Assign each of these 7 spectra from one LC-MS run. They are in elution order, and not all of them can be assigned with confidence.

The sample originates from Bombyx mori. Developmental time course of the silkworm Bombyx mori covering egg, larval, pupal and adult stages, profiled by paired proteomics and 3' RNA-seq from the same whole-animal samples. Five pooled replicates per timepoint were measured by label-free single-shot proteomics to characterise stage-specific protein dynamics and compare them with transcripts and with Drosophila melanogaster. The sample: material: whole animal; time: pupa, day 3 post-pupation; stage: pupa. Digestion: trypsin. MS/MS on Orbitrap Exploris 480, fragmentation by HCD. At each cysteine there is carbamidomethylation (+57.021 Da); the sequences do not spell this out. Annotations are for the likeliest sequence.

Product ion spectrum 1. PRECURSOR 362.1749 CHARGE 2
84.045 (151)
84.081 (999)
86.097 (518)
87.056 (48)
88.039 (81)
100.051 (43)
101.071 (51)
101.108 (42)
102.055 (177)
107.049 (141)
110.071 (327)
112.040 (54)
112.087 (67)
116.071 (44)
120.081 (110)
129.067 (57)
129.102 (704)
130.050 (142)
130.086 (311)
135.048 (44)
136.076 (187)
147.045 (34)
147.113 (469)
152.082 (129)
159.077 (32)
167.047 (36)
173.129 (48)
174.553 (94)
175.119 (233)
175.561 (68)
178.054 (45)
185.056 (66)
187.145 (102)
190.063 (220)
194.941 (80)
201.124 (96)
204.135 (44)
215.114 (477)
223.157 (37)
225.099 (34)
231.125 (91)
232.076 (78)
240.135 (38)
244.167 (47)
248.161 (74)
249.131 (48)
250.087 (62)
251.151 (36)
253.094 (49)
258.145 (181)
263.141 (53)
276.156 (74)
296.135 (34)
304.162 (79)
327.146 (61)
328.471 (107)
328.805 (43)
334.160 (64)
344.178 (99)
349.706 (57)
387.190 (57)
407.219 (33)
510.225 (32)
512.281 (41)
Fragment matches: -
Putative peptide: unassigned

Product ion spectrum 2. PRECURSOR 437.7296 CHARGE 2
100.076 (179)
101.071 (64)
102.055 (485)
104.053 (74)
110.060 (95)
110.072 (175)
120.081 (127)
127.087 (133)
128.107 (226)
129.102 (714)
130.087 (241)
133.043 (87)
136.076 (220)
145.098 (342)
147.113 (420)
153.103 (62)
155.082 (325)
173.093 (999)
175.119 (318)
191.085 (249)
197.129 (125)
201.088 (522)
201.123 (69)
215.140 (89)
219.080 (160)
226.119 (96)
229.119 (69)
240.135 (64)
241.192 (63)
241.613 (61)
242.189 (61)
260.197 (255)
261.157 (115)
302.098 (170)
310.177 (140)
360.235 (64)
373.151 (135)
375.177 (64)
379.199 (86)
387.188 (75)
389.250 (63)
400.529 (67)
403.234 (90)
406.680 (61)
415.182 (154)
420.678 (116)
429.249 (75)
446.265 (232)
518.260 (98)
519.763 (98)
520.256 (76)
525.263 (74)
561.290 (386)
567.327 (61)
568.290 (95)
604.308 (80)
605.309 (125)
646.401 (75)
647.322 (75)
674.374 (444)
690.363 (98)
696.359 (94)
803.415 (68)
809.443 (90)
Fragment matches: 147.113 -> y1 +K | 260.197 -> y2 +L | 446.265 -> y4 +GE | 561.290 -> y5 +D | 674.374 -> y6 +I | 803.415 -> y7 +E | 201.088 -> b2 +AE | 129.102 -> y1-H2O | 130.087 -> y1-NH3 | 242.189 -> y2-H2O | 173.093 -> a2 | 302.098 -> int. DGE | 415.182 -> int. EIDG | 102.055 -> E immonium
Putative peptide: AEIDGELK - 0.98
PTMs: none
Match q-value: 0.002
Organism: Bombyx mori
Residues whose order the peaks leave open: G5-E6

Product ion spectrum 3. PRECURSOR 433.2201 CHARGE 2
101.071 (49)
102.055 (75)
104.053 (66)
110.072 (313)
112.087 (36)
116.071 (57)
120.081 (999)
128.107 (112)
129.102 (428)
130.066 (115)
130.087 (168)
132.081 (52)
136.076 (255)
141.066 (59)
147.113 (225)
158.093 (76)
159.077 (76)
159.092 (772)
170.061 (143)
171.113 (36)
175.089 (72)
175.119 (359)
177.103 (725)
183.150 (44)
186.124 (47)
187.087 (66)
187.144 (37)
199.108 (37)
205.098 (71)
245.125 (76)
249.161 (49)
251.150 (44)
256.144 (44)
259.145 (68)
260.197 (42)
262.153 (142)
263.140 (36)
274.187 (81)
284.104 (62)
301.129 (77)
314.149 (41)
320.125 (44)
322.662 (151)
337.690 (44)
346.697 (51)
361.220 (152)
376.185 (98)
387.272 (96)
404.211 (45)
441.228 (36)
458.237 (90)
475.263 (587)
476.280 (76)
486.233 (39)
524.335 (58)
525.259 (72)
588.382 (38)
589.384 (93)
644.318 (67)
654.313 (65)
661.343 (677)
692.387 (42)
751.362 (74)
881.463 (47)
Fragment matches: 175.119 -> y1 +R | 262.153 -> y2 +S | 361.220 -> y3 +V | 475.263 -> y4 +N | 661.343 -> y5 +W | 205.098 -> b2 +GF | 158.093 -> y1-NH3 | 245.125 -> y2-NH3 | 458.237 -> y4-NH3 | 644.318 -> y5-NH3 | 322.662 -> y5-NH3++ | 187.087 -> b2-H2O | 177.103 -> a2 | 301.129 -> int. WN | 112.087 -> R-NH3 immonium | 120.081 -> F immonium | 159.092 -> W immonium
Putative peptide: GFWNVSR - 0.90
PTMs: none
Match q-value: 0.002
Residues whose order the peaks leave open: G1-F2

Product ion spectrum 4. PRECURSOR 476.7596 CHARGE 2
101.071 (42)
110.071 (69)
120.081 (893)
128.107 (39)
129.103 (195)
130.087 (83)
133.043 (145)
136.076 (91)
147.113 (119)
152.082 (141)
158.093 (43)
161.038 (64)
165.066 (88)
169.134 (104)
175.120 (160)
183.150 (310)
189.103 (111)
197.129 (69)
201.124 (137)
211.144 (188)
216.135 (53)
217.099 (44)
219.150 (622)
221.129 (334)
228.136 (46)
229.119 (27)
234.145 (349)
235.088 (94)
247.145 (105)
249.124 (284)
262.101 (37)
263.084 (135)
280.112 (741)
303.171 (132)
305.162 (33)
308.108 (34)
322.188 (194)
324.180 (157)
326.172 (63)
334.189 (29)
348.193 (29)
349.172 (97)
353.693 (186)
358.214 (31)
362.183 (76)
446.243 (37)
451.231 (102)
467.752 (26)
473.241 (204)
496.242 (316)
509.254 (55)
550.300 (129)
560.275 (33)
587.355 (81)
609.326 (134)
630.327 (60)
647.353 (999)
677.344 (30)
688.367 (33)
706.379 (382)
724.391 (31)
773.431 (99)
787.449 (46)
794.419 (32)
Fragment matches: 147.113 -> y1 +K | 234.145 -> y2 +S | 349.172 -> y3 +D | 496.242 -> y4 +F | 609.326 -> y5 +I | 706.379 -> y6 +P | 353.693 -> y6++ | 247.145 -> b2 +FV | 129.103 -> y1-H2O | 130.087 -> y1-NH3 | 216.135 -> y2-H2O | 688.367 -> y6-H2O | 219.150 -> a2 | 467.752 -> precursor-H2O++ | 358.214 -> int. PIF | 473.241 -> int. PIFD | 560.275 -> int. PIFDS | 120.081 -> F immonium
Putative peptide: FVPIFDSK - 0.95
PTMs: none
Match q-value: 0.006
Organism: Bombyx mori
Residues whose order the peaks leave open: F1-V2

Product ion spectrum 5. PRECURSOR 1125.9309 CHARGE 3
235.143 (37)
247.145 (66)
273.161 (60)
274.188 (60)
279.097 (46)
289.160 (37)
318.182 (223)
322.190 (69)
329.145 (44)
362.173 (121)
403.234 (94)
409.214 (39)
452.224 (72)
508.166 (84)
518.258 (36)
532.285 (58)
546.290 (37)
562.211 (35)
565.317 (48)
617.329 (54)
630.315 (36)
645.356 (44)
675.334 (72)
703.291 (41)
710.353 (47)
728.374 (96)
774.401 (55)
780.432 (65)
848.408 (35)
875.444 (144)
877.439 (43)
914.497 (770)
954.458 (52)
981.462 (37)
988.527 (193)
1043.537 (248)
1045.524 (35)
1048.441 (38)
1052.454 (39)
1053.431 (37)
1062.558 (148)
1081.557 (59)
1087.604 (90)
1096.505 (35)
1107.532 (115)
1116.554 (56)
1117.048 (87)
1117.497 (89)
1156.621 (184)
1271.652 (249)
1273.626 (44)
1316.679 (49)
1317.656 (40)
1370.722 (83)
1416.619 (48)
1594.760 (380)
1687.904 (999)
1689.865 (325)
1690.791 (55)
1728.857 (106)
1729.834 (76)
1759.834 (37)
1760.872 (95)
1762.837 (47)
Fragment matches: -
Putative peptide: unassigned

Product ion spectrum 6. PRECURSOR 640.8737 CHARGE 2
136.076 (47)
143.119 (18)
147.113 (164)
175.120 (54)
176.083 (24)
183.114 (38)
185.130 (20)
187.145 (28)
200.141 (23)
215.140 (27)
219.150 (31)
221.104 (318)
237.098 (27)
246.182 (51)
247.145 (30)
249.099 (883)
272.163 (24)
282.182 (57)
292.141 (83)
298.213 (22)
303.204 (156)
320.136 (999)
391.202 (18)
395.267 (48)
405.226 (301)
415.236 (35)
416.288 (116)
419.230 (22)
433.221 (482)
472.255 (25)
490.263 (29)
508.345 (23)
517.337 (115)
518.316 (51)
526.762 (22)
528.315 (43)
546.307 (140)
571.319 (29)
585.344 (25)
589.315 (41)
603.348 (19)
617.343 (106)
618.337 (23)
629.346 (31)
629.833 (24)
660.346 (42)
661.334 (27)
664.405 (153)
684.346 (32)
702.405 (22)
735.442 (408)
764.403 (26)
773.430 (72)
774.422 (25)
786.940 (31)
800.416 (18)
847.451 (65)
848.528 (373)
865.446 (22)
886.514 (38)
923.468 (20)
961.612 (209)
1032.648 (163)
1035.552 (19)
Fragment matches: -
Putative peptide: no reliable match

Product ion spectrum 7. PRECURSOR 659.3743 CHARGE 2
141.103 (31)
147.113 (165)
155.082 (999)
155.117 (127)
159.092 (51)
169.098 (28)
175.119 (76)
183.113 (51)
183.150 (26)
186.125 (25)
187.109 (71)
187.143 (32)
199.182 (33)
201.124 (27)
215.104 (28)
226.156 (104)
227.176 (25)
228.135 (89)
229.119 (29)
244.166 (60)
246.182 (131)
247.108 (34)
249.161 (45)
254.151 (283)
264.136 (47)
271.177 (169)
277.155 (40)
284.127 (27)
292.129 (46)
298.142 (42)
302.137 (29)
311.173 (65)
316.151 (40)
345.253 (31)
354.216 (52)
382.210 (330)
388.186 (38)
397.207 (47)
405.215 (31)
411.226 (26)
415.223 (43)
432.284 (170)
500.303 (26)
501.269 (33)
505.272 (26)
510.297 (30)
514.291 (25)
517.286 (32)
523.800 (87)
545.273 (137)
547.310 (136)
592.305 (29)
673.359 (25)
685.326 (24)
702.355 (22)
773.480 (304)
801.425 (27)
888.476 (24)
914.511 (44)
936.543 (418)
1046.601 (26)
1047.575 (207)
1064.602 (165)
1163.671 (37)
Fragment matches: -
Putative peptide: unknown